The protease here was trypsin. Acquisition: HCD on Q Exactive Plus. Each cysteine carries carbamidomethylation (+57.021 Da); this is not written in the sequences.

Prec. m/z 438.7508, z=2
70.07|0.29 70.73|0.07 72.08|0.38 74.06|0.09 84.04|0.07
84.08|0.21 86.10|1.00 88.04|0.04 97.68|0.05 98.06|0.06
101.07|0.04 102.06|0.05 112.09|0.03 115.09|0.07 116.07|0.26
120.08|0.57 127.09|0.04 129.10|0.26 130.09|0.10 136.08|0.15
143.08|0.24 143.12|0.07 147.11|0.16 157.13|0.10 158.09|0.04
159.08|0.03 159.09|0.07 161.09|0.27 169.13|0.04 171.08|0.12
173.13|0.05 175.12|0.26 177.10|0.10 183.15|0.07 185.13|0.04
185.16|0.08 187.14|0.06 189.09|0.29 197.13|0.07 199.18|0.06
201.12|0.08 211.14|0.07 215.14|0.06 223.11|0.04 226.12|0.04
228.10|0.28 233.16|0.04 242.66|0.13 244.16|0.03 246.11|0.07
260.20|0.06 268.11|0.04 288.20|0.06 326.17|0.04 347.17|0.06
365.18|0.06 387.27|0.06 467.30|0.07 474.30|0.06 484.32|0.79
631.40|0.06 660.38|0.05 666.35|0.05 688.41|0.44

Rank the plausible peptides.
STGFPVLR
Conf.: firm, 99%

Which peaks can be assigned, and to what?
{"imm. P": 70.07, "imm. V": 72.08, "imm. T": 74.06, "imm. L/I": 86.10, "imm. R-NH3": 112.09, "imm. F": 120.08, "y(1)-NH3": 158.09, "internal TG": 159.08, "a(2)": 161.09, "internal PV-CO": 169.13, "b(2)-H2O": 171.08, "y(1)": 175.12, "b(2)": 189.09, "internal PV": 197.13, "b(3)-H2O": 228.10, "y(4)^2+": 242.66, "b(3)": 246.11, "y(2)": 288.20, "y(3)": 387.27, "y(4)-NH3": 467.30, "y(4)": 484.32, "y(5)": 631.40, "y(6)": 688.41}

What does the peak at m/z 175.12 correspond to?
m/z 175.12 is y(1): the last residue (R), charge 1+.

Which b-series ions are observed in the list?
b2 and b3.

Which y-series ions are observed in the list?
y1, y2, y3, y4, y5 and y6.

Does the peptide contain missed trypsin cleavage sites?
No missed sites.